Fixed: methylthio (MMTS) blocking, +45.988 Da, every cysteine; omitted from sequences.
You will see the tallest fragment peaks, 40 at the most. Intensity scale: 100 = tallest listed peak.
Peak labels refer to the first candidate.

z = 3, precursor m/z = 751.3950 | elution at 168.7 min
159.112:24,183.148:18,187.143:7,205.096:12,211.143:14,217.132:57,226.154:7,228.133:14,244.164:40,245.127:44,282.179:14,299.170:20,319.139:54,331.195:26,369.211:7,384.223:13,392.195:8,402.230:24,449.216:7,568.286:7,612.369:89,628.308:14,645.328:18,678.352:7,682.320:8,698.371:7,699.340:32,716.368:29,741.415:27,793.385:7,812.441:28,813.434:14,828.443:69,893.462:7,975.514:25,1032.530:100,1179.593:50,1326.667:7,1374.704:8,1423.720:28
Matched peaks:
m/z 244.16: y(2) +PK
m/z 331.20: y(3) +S
m/z 402.23: y(4) +A
m/z 612.37: y(6) +PI
m/z 741.42: y(7) +E
m/z 828.44: y(8) +S
m/z 975.51: y(9) +F
m/z 1032.53: y(10) +G
m/z 1179.59: y(11) +F
m/z 1326.67: y(12) +F
m/z 1423.72: y(13) +P
m/z 319.14: b(3) +NGF
m/z 645.33: b(6) +VNL
m/z 716.37: b(7) +A
m/z 226.15: y(2)-18
m/z 384.22: y(4)-18
m/z 628.31: b(6)-17
m/z 699.34: b(7)-17
m/z 183.15: LP-28 internal
m/z 205.10: GF internal
m/z 211.14: LP internal
m/z 217.13: PF-28 internal
m/z 228.13: NL internal
m/z 245.13: PF internal
m/z 282.18: ALP internal
m/z 299.17: NLA internal
m/z 369.21: PIAS internal
m/z 392.20: PFF internal
m/z 449.22: PFFG internal
Matches:
* NGFVNLALPFFGFSEPIASPK | 0.99
Monoisotopic mass: 2251.1677 Da
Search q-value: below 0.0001
Protein match: Ubiquitin-activating enzyme E1 1 (UBA1, P22515)
Location: 896-916
Organism: Saccharomyces cerevisiae
Order not fixed by the main ion series: N1-F3, V4-L6, P16-I17, P20-K21

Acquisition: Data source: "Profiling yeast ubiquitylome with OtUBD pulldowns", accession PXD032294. Organism: Saccharomyces cerevisiae. Recorded for this sample: material: whole cell lysate, affinity pulldown eluate; medium: YPD; time: mid-exponential phase. The digest was prepared with trypsin. The instrument used was Q Exactive.